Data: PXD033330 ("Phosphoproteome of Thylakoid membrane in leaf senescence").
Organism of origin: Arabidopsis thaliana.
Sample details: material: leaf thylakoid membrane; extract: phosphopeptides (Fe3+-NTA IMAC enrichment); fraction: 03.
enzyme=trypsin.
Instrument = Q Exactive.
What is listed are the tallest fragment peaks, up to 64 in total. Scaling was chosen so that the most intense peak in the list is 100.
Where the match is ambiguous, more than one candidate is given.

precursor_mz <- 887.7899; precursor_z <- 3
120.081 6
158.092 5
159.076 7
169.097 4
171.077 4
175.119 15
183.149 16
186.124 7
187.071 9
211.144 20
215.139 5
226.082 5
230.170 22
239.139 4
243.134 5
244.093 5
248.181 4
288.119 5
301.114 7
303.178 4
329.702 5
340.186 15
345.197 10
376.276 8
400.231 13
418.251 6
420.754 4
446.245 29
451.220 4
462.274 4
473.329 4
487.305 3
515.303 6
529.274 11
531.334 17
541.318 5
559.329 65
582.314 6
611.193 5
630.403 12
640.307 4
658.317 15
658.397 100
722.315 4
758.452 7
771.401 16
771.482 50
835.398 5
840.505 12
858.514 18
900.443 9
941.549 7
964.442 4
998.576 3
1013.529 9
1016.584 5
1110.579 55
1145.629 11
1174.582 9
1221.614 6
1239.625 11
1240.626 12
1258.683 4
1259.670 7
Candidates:
#1 [TMT6plex]-DTIVLSTGENVEPLEIEEAAM[Oxidation]R: confident
Modified residues: a TMT 6/10/11-plex tag on the N-terminus and oxidation on M21; Chemical formula: C110[13C]4H190N27[15N]O42S; Calculated monoisotopic mass: 2660.3418 Da; Precursor mass error: +2.3 ppm; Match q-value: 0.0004; Residues whose order the peaks leave open: T7-G8, V11-E12, P13-L14, E17-M21
Explained peaks: y1+ (175.119) | y6+ (722.315) | y7+ (835.398) | y8+ (964.442) | y10+ (1174.582) | b1+ (345.197) | b2+ (446.245) | b3+ (559.329) | b4+ (658.397) | b5+ (771.482) | b6+ (858.514) | b8+ (1016.584) | b9+ (1145.629) | b10+ (1259.670) | y1-NH3+ (158.092) | y4-CH4SO+ (400.231) | y5-CH4SO+ (529.274) | y6-CH4SO+ (658.317) | y7-CH4SO+ (771.401) | y8-CH4SO+ (900.443) | y9-CH4SO+ (1013.529) | y10-CH4SO+ (1110.579) | y11-CH4SO+ (1239.625) | b3-H2O+ (541.318) | b6-H2O+ (840.505) | b7-H2O+ (941.549) | b8-H2O+ (998.576) | a2+ (418.251) | a3+ (531.334) | a4+ (630.403) | TG internal (159.076) | PL-CO internal (183.149) | GE internal (187.071) | PL internal (211.144) | TI internal (215.139) | EN-H2O internal (226.082) | LE internal (243.134) | EN internal (244.093) | TGE internal (288.119) | GEN internal (301.114) | EPL internal (340.186) | PLEIE internal (582.314) | whole tag (230.170) | y11-CH4SO+ iso1 (1240.626)